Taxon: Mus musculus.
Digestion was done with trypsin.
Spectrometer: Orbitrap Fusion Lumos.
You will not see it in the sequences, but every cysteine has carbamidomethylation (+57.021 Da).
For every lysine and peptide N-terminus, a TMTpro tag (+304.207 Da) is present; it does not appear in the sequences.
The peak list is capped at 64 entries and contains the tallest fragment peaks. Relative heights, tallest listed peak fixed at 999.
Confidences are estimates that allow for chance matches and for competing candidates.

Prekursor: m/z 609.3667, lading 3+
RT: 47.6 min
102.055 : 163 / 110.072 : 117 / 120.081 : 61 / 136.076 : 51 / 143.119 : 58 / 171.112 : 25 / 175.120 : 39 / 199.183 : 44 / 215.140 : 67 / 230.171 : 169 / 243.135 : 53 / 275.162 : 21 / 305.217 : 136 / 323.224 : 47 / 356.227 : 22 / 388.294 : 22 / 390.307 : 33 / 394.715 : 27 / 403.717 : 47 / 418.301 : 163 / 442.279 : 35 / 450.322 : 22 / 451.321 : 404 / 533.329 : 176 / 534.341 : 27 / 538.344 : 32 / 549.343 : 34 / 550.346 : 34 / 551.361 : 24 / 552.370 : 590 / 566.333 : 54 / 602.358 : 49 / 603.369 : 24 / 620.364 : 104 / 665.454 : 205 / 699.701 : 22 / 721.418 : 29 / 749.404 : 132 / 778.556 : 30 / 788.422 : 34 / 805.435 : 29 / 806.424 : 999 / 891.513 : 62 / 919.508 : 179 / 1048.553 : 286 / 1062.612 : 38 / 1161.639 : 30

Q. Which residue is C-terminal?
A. It is lysine (K).

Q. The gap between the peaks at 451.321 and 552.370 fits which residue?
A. The step is 101.049; threonine (T) has residue mass 101.048 and matches it.

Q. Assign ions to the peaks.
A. 102.055 = imm(E) | 143.119 = int(GI-CO) | 171.112 = int(GI) | 215.140 = int(IT) | 243.135 = int(IE) | 305.217 = whole tag | 390.307 = a1 | 418.301 = b1 | 451.321 = y1 | 533.329 = b2 | 552.370 = y2 | 603.369 = precursor-H2O(3+) | 620.364 = b3 | 665.454 = y3 | 749.404 = b4 | 788.422 = b5-H2O | 806.424 = b5 | 891.513 = a6 | 919.508 = b6 | 1048.553 = b7 | 1161.639 = b8

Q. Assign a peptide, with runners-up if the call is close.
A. LDSEGIELITK
How sure: 99%